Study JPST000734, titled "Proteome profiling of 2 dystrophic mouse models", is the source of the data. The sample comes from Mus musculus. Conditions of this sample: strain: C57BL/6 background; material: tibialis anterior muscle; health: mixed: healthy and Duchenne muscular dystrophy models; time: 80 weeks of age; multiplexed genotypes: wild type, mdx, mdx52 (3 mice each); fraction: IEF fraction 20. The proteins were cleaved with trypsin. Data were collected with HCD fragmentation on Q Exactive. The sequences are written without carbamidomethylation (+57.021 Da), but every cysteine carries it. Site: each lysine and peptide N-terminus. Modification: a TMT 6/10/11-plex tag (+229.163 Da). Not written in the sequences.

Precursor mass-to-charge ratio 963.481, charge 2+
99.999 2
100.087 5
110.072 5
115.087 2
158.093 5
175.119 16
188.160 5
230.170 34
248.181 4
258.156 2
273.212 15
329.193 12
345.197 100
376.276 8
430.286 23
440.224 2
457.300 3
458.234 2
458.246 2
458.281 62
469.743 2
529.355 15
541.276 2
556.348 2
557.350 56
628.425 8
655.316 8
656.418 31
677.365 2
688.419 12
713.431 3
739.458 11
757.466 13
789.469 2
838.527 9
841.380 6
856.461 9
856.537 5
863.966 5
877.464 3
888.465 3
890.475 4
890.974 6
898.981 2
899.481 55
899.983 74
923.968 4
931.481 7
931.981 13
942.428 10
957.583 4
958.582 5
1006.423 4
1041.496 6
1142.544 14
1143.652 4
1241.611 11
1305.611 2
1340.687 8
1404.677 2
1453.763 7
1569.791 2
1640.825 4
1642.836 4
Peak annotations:
y1 +R: 175.119
b1 +D: 345.197
b2 +I: 458.281
b3 +V: 557.350
b4 +V: 656.418
b5 +T: 757.466
b6 +V: 856.537
b7 +T: 957.583
b9 +GE: 1143.652
y1-NH3: 158.093
y2-CH4SO: 258.156
y3-CH4SO: 329.193
y4-CH4SO: 458.234
y9-CH4SO: 1006.423
y12-CH4SO: 1305.611
y13-CH4SO: 1404.677
b5-H2O: 739.458
b6-H2O: 838.527
a2: 430.286
a3: 529.355
a4: 628.425
parent-CH4SO(2+): 931.481
intact tag: 230.170
parent-CH4SO(2+) 13C: 931.981
b7 13C: 958.582
Proposed peptide: DIVVTVTGENM[Oxidation]EAM[Oxidation]R (99%)
Mods: oxidation on M11 and oxidation on M14
Formula: C76[13C]4H137N20[15N]O29S2
Calculated mass: 1924.9437 Da
Share of listed intensity explained: 58%
Bonds covered: 9 of 14
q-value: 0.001
From protein: D-ribitol-5-phosphate cytidylyltransferase (Crppa, Q5RJG7)
Protein positions: 90-104
Stretches of unproven order: G8-E9, N10-M14